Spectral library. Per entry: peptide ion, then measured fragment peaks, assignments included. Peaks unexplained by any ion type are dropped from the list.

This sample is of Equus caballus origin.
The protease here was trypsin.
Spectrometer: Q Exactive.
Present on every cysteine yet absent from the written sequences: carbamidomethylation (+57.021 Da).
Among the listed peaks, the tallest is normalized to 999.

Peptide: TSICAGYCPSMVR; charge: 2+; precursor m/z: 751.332
274.186:170 y2;284.161:735 b3-H2O;515.234:208 b5-H2O;589.315:733 y5;600.754:370 y10(2+)
657.296:293 y11(2+);749.346:904 y6;912.405:349 y7;969.431:999 y8;1040.465:746 y9
1200.495:450 y10
Estimated probability: 0.99

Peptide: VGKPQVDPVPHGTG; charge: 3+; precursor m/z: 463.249
110.071:339 immonium H;129.102:578 a2;157.097:50 b2;159.076:43 y2-H2O;247.143:109 b5-NH3(2+)
285.191:57 b3;292.139:114 PHG internal;325.186:242 PQV internal;332.674:127 y7(2+);353.155:117 y4-H2O
371.167:264 y4;382.245:40 b4;393.187:65 PHGT internal;431.239:57 PVPH internal;440.213:819 PQVD internal
450.209:662 y5-H2O;468.219:999 y5;493.275:36 b5-NH3;510.303:194 b5;552.278:183 y11(2+)
636.333:55 PQVDPV internal;664.340:370 y7;724.397:173 b7;779.367:108 y8;821.448:105 b8
878.435:52 y9;1103.549:41 y11
Estimated probability: 0.99

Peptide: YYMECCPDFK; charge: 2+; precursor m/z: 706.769
129.102:63 y1-H2O;136.075:419 immonium Y;261.089:106 ME internal;294.181:151 y2;299.139:999 a2
327.134:416 b2;506.262:151 y4;543.704:164 y8(2+);666.294:163 y5;826.322:121 y6
955.360:246 y7;1086.403:331 y8
Estimated probability: 0.99